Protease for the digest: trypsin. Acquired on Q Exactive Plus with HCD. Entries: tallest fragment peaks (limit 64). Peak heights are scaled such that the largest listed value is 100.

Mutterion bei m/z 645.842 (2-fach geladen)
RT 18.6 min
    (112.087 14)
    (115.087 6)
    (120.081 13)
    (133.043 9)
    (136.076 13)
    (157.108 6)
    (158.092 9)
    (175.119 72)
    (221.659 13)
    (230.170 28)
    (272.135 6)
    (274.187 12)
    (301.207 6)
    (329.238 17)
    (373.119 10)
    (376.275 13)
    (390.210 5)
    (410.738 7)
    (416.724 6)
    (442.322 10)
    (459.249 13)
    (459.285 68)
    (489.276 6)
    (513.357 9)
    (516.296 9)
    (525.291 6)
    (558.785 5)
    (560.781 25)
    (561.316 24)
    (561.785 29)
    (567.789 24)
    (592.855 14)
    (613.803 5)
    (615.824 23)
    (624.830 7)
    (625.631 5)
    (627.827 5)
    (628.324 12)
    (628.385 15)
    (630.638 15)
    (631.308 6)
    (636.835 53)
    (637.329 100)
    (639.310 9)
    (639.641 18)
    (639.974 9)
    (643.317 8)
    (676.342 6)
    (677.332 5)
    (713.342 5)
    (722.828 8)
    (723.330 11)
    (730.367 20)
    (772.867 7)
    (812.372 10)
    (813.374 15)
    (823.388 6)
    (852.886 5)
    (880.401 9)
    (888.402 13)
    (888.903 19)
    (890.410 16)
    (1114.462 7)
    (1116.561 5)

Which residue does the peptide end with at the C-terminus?
Arginine [R].

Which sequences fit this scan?
(+229.16)-NDRDWLSR
ID confidence: 95%
Alternatives: nothing close

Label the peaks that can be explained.
ion	m/z
precursor-NH3++	637.329
y1	175.119
precursor-H2O++	636.835
tag ion	230.170
y4	561.316
b4	730.367
immonium R-NH3	112.087
y1-NH3	158.092
y1-H2O	157.108
y6++	416.724
y5	676.342
b7++	558.785
b7	1116.561
b4-NH3	713.342
Probable second peptide in the scan: (+229.16)-ATNFRGEDYC(+57.02)VTNR [z=3] - y3 390.210, y4 489.276, b3 516.296, y6 812.372